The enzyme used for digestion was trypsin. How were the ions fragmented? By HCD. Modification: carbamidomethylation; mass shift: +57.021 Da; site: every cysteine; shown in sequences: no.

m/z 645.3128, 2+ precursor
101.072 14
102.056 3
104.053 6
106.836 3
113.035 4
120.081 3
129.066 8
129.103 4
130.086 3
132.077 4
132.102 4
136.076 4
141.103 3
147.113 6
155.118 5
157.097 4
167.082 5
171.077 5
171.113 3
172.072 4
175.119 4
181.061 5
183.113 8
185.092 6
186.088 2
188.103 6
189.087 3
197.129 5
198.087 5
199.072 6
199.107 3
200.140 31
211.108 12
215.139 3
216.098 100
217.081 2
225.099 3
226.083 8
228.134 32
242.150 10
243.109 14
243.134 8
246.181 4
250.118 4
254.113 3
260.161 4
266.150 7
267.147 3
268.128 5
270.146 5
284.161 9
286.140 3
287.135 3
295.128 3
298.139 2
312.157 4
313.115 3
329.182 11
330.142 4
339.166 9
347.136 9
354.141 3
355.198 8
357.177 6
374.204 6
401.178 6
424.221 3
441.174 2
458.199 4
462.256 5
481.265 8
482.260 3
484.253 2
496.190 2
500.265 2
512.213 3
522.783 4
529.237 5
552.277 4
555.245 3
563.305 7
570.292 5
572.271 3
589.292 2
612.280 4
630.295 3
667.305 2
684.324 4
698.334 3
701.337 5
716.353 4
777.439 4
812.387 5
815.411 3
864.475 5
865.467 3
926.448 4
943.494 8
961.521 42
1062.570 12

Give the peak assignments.
ion	m/z
immonium Q	101.072
immonium M	104.053
y1+	132.102
a2+	188.103
b2-H2O+	198.087
b2-NH3+	199.072
b2+	216.098
y2-H2O+	242.150
y2-NH3+	243.134
y2+	260.161
PSV-H2O internal	266.150
PSV internal	284.161
ASQ internal	287.135
SQN internal	330.142
b3+	347.136
PSVA internal	355.198
y3-NH3+	357.177
y3+	374.204
ASQN internal	401.178
SQNQ internal	458.199
y4-H2O+	484.253
PSVASQ internal	570.292
y5-NH3+	572.271
y5+	589.292
b6-H2O+	612.280
b6+	630.295
b7+	701.337
y9-NH3+	926.448
y9+	943.494

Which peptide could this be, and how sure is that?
{"TNMPSVASQNQL": 0.99}

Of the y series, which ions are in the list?
y1, y2, y3, y5 and y9.

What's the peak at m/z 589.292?
m/z 589.292: y5+, the last 5 residues (SQNQL), charge 1+.